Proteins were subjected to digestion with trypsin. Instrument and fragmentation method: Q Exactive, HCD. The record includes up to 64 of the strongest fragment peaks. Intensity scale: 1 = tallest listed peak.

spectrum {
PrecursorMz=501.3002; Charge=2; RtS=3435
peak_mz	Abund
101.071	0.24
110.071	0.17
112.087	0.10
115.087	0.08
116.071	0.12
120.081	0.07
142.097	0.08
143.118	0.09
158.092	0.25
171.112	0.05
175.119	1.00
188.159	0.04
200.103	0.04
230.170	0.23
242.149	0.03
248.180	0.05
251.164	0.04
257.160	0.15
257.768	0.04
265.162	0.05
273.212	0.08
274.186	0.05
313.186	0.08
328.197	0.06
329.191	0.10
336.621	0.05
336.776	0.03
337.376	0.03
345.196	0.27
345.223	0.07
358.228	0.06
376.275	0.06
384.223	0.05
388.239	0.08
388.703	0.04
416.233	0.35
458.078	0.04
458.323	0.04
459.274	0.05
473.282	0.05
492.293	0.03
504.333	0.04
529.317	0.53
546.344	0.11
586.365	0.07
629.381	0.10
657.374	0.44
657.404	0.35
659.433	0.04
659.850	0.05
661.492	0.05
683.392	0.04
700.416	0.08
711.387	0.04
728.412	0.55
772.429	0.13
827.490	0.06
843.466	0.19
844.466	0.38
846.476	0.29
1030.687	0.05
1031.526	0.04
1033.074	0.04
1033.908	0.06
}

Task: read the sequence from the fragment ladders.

The precursor appears at m/z 501.3002 with charge 2+; its neutral mass is 1000.586 Da.

Take water plus a proton (19.018) as the start and read the y series from the C-terminus:
y1 175.119: +156.101 = R
y2 274.186: +99.067 = V
y3 345.223: +71.037 = A
y4 473.282: +128.059 = Q
y5 586.365: +113.083 = L/I
y6 657.404: +71.039 = A
Last y ion to whole peptide (MH+): 344.19 = D with the terminal +229.16

For the b series, read from the N-terminus and start from a proton (1.007):
b1 345.196: +344.189 = D with the terminal +229.16
b2 416.233: +71.037 = A
b3 529.317: +113.084 = L/I
b4 657.374: +128.057 = Q
b5 728.412: +71.038 = A
Last b ion to MH+ minus water: 255.17 = a gap, perhaps R + V

The matched peptide is [TMT6plex]-DALQAVR, calculated mass 1000.587 Da. The mass differences alone cannot distinguish L from I.

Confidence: 99%
Ions assigned:
imm Q: 101.071
imm R-NH3: 112.087
internal-AV-CO: 143.118
y1-NH3: 158.092
internal-AV: 171.112
y1: 175.119
internal-QA: 200.103
whole tag: 230.170
internal-LQ: 242.149
y2-NH3: 257.160
y2: 274.186
internal-ALQ: 313.186
y3-NH3: 328.197
b1: 345.196
y3: 345.223
internal-ALQA: 384.223
a2: 388.239
b2: 416.233
y4: 473.282
p-H2O++: 492.293
b3: 529.317
y5: 586.365
a4: 629.381
b4: 657.374
y6: 657.404
a5: 700.416
b5-NH3: 711.387
b5: 728.412